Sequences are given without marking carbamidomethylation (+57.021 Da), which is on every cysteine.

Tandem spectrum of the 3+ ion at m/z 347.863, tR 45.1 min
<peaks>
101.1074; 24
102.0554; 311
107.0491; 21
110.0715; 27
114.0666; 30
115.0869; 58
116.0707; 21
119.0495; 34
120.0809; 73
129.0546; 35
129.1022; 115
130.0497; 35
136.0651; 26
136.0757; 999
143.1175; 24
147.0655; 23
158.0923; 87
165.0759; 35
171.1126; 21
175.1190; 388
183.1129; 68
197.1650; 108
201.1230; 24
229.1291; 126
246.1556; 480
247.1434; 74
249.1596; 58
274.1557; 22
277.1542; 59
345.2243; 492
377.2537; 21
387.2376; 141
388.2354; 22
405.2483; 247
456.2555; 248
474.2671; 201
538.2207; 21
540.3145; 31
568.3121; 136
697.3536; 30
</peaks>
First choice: KYLYEVAR
Probability correct: 0.99
Alternative assignments: none
Modifications: none
Formula: C49H76N12O13
Calculated monoisotopic mass: 1040.5655 Da
Bond coverage: 5 of 7
Observed mass: 1040.567 Da
Residues whose order the peaks leave open: K1-L3
Labelled peaks:
136.0757: Imm-Y
345.2243: y3
246.1556: y2
175.1190: y1
102.0554: Imm-E
456.2555: y4-H2O
405.2483: b3
474.2671: y4
387.2376: b3-H2O
568.3121: b4
229.1291: y2-NH3
158.0923: y1-NH3
277.1542: internal YL
249.1596: internal YL-CO
540.3145: a4
697.3536: b5
101.1074: a1
143.1175: internal VA-CO
274.1557: b2-H2O
171.1126: internal VA
377.2537: a3

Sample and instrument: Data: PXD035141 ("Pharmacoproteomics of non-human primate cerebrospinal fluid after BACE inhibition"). Sample origin: Macaca mulatta. Recorded for this sample: material: cerebrospinal fluid. The proteins underwent trypsin digestion. MS2 spectra: HCD, acquired on Q Exactive.